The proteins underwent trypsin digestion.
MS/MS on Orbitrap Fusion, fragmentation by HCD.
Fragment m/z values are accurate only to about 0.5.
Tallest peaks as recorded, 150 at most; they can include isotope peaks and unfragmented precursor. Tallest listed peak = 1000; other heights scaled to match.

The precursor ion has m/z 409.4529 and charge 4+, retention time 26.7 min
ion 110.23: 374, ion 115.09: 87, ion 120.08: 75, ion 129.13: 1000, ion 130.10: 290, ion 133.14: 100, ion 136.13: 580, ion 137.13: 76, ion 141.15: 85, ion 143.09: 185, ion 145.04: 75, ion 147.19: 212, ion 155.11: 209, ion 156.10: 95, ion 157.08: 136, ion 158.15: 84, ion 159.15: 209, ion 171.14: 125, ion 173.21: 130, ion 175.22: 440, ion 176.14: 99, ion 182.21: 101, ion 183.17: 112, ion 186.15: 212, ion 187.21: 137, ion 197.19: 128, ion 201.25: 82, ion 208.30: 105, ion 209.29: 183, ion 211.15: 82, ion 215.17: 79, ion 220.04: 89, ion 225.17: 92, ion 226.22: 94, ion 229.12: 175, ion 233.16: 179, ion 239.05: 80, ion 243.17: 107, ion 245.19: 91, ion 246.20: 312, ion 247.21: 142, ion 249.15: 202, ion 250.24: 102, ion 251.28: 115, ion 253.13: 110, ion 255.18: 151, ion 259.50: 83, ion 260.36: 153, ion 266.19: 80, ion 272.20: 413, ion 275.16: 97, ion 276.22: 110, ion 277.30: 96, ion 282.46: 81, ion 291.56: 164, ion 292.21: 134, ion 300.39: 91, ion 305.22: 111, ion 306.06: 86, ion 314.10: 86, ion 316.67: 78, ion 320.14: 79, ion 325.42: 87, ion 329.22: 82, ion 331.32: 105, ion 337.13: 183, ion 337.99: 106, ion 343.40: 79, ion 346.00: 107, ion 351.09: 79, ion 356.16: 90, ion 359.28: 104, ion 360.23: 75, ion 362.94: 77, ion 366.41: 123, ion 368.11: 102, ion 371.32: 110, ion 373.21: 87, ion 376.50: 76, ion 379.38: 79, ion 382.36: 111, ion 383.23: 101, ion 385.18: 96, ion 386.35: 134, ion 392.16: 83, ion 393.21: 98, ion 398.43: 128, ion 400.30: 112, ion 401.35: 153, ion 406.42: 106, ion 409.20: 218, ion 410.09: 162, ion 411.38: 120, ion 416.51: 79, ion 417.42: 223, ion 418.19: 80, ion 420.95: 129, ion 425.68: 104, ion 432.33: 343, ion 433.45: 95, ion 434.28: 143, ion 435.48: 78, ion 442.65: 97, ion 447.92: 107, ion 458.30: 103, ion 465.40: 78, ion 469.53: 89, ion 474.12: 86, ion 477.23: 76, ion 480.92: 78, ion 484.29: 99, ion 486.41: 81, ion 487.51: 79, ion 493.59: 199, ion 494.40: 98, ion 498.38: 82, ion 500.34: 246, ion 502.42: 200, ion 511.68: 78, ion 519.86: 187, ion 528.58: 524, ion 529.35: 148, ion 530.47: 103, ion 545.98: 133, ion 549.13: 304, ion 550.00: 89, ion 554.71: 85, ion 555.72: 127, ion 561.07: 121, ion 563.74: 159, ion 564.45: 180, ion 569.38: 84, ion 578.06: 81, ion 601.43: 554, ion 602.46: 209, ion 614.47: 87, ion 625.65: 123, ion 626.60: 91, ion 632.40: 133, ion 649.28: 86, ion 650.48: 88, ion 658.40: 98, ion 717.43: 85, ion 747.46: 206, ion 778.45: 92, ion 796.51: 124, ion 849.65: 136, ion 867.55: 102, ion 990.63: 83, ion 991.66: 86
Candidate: QAGKPYDKDAEWAR (near certain)
Elemental formula: C72H107N21O23; Theoretical neutral mass: 1633.7849 Da; Intensity explained: 18%; Observed mass: 1633.782 Da; Residues whose order the peaks leave open: Q1-G3, K4-Y6, D7-K8, A10-E11
Labelled peaks: 129.13 (b3++); 136.13 (imm(Y)); 159.15 (imm(W)); 175.22 (y1); 239.05 (b3-H2O); 246.20 (y2); 316.67 (y5++); 432.33 (y3); 433.45 (y3 isotope); 465.40 (b5-NH3); 502.42 (b9++); 632.40 (y5); 747.46 (y6); 990.63 (y8)